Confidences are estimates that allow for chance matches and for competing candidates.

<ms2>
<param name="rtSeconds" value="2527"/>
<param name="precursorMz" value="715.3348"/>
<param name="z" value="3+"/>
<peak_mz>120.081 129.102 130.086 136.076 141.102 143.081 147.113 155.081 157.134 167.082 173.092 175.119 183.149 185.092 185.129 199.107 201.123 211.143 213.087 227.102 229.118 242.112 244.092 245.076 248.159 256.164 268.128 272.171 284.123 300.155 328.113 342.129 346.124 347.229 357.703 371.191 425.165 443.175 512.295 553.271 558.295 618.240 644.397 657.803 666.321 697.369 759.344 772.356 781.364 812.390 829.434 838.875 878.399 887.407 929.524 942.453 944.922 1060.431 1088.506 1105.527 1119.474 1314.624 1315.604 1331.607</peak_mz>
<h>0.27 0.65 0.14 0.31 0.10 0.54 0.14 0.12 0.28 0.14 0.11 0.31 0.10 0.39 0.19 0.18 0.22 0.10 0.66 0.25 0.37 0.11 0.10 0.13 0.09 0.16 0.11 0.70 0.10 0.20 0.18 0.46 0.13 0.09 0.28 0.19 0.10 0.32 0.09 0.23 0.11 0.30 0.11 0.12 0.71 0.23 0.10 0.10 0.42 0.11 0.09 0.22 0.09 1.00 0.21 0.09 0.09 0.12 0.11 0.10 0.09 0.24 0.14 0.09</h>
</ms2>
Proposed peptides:
#1 AAIDPDETPEFEDGQTRPR (high)
Theoretical neutral mass: 2142.9818 Da
Intensity explained: 74%
Cleavages seen: 11 of 18
Precursor neutral mass: 2142.983 Da
Order not shown by the fragments: E7-T8, P9-E10, F11-E12, G14-R17
Fragment matches: 120.081 immonium F; 143.081 b2; 157.134 internal AI-CO; 175.119 y1; 185.092 internal DP-CO; 185.129 internal AI; 199.107 internal TP; 201.123 internal ID-CO; 213.087 internal DP; 227.102 internal PE; 229.118 internal ID; 245.076 internal DE; 256.164 b3; 272.171 y2; 300.155 internal AID; 328.113 internal DPD; 342.129 internal PDE; 346.124 internal DET; 357.703 y6²⁺; 371.191 b4; 443.175 internal PDET; 512.295 y4-NH3; 553.271 y9²⁺; 618.240 internal PEFED; 657.803 y11-NH3²⁺; 666.321 y11²⁺; 697.369 y6-NH3; 772.356 y13-H2O²⁺; 781.364 y13²⁺; 812.390 y7-NH3; 829.434 y7; 838.875 y14²⁺; 878.399 y15-H2O²⁺; 887.407 y15²⁺; 944.922 y16²⁺; 1088.506 y9-NH3; 1105.527 y9; 1314.624 y11-NH3

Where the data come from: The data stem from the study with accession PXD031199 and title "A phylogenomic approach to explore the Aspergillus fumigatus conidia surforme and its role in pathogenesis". The sample: material: conidial surface peptides (trypsin shaving); medium: potato dextrose agar. The protease here was trypsin. The peptides were measured on Q Exactive HF.